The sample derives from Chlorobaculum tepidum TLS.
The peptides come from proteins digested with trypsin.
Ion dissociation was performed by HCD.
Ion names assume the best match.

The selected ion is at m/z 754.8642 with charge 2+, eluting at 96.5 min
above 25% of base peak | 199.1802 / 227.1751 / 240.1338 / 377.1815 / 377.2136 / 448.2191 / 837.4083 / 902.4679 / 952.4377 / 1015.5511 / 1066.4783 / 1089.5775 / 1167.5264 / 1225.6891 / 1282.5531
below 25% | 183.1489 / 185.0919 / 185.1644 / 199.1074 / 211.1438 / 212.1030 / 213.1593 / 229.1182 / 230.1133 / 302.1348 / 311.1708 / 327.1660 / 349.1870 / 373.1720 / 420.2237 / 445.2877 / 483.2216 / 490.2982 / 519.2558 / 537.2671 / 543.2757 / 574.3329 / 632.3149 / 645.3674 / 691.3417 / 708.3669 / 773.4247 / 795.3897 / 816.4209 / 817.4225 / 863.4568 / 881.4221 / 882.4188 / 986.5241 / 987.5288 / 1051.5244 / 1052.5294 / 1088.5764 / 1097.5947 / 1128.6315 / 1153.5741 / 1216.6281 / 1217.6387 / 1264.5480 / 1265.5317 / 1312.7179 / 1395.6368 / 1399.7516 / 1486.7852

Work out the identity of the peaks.
199.1802 a2; 1282.5531 y10; 1167.5264 y9; 227.1751 b2; 837.4083 y6; 1066.4783 y8; 952.4377 y7; 377.2136 y3; 691.3417 y5-NH3; 1395.6368 y11; 490.2982 y4; 1265.5317 y10-NH3; 708.3669 y5; 1264.5480 y10-H2O

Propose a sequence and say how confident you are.
  ILDTNDEW(diox)ITTR [90%]

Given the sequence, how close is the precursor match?
The calculated value is m/z 754.8650, and the resulting error is -1.1 ppm.

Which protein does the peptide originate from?
Beta-ketoacyl-[acyl-carrier-protein] synthase III (fabH, Q8KAP2), residues 25 to 36.